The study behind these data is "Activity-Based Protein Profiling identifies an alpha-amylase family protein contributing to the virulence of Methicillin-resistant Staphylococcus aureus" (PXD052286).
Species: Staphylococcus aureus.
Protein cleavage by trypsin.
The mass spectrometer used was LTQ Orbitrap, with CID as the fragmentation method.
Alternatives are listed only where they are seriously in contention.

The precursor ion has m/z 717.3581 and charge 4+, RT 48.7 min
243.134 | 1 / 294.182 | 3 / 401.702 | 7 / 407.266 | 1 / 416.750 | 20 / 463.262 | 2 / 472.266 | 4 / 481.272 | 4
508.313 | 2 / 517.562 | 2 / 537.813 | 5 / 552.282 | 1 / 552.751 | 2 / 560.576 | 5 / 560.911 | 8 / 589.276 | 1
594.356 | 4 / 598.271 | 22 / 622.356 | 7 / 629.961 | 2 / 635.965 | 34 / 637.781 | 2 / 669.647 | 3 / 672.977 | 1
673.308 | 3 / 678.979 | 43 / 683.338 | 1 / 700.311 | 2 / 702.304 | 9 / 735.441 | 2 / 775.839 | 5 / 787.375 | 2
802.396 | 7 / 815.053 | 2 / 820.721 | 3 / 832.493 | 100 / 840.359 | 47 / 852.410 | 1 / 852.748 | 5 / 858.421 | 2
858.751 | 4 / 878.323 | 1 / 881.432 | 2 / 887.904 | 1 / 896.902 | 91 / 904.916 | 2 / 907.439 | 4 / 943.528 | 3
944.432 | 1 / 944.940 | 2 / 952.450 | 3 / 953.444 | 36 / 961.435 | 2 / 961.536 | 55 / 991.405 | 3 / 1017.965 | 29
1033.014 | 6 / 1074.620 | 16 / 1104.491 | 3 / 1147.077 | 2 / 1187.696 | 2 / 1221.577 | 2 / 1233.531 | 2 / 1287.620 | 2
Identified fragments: y7 = 832.493; b16^2 = 896.902; y8 = 961.536; b15^2 = 840.359; b18^3 = 678.979; b17^2 = 953.444; b17^3 = 635.965; b18^2 = 1017.965; b16^3 = 598.271; y7^2 = 416.750; y9 = 1074.620; b13^2 = 702.304; b15^3 M+1 = 560.911; b8^2 = 401.702; b8 = 802.396; y5 = 622.356; y17^2 = 1033.014; b15^3 = 560.576; b14^2 = 775.839; y9^2 = 537.813; y8^2 = 481.272; b23^3 M+1 = 858.751; y8-H2O^2 = 472.266; b24^3 = 907.439; y10^2 = 594.356; b22^3 = 820.721; y2 = 294.182; y8-H2O = 943.528; b14^3 = 517.562; y6 = 735.441; b17-H2O^2 M+1 = 944.940; b23^3 = 858.421; y10 = 1187.696; b12^2 = 637.781; y4 = 508.313; b22-H2O^2 = 1221.577; EL internal = 243.134; y3 = 407.266; b17-H2O^2 = 944.432; b16-H2O^2 = 887.904
Interpretation: SHHNVGGLPEDMEFELIEPINTLFK
Assignment confidence: very strong, 99%
Mods: none
Molecular formula: C129H196N32O40S
Monoisotopic mass: 2865.4007 Da
Mass error: +0.9 ppm
Matched intensity: 92%
Backbone bonds with an ion: 14 of 24
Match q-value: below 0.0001
Protein match: GMP synthase [glutamine-hydrolyzing] (guaA, P64296)
Position in protein: 345-369
Precursor neutral mass: 2865.403 Da